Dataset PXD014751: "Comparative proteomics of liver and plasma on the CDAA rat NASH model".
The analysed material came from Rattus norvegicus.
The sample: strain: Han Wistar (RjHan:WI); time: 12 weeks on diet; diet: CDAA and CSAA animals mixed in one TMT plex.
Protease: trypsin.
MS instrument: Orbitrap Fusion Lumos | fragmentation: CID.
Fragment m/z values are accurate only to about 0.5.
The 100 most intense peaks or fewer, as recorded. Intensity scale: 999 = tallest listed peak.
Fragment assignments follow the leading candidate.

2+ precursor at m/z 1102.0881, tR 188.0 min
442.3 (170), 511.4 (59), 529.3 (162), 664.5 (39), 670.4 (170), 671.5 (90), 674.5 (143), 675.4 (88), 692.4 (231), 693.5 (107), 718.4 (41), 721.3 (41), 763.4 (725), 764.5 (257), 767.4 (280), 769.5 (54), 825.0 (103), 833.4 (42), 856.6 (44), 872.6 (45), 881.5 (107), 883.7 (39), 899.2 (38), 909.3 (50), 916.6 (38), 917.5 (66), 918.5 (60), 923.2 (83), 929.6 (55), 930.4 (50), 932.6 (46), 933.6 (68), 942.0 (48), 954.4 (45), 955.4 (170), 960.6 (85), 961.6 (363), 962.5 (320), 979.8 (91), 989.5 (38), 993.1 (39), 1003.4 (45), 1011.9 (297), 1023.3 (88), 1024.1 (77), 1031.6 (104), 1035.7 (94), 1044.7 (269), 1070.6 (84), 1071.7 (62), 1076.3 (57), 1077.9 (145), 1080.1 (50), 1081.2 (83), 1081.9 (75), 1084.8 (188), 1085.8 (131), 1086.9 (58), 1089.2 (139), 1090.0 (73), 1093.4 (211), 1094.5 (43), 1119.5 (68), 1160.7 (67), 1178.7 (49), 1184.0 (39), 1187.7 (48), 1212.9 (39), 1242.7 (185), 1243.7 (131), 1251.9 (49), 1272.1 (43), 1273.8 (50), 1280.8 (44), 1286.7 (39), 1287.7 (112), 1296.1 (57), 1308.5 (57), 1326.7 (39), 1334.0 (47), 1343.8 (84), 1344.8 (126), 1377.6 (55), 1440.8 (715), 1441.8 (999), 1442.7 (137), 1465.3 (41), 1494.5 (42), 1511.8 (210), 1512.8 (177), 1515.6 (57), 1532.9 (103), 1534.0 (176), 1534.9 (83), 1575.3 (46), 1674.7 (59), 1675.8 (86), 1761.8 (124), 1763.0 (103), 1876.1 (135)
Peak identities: 961.6 -> y8 | 1286.7 -> y11 | 1440.8 -> y13 | 1511.8 -> y14 | 1761.8 -> y16 | 881.5 -> y16++ | 442.3 -> b2 | 529.3 -> b3 | 692.4 -> b4 | 763.4 -> b5 | 917.5 -> b7 | 1242.7 -> b10 | 511.4 -> b3-H2O | 674.5 -> b4-H2O | 664.5 -> a4 | 1343.8 -> b11 or y12 | 1093.4 -> p-H2O++ | 693.5 -> b4 M+1 | 764.5 -> b5 M+1 | 1243.7 -> b10 M+1 | 1512.8 -> y14 M+1 | 1763.0 -> y16 M+1
Best hit: [+229.1629]-VLSYAPGPLDTNMQQLAR [probable, 90%]
Molecular formula: C94[13C]4H160N25[15N]O29S
Calculated mass: 2202.1670 Da
Error: -2.4 ppm
Explained intensity: 37%
Bond coverage: 6 of 17
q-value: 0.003